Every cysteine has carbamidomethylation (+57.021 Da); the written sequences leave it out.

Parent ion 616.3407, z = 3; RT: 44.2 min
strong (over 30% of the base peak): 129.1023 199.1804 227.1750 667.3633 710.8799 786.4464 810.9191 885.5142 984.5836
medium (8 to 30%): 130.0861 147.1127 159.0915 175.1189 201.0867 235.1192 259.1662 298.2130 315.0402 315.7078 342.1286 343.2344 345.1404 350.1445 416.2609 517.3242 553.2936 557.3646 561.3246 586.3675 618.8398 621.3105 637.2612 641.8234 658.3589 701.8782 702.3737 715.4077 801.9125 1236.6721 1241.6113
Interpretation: LLAESPN(deam)HVVAEAVIQR [very strong]
Molecular formula: C81H135N23O26
Calculated mass: 1845.9949 Da
Cleavages seen: 13 of 16
Taxon: Homo sapiens
Precursor neutral mass: 1846.000 Da
What each peak is: 175.1189 y1, 199.1804 a2, 201.0867 int AE, 227.1750 b2, 298.2130 b3, 350.1445 int PN(deam)H, 416.2609 y3, 561.3246 y10^2+, 586.3675 y5, 618.8398 y11^2+, 658.3589 y12-H2O^2+, 667.3633 y12^2+, 701.8782 y13-H2O^2+, 702.3737 y13-NH3^2+, 710.8799 y13^2+, 715.4077 y6, 786.4464 y7, 801.9125 y15-H2O^2+, 810.9191 y15^2+, 885.5142 y8, 984.5836 y9, 1236.6721 y11

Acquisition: The sample analysed here came from Homo sapiens. The enzyme used for digestion was trypsin. Fragmentation mode: HCD.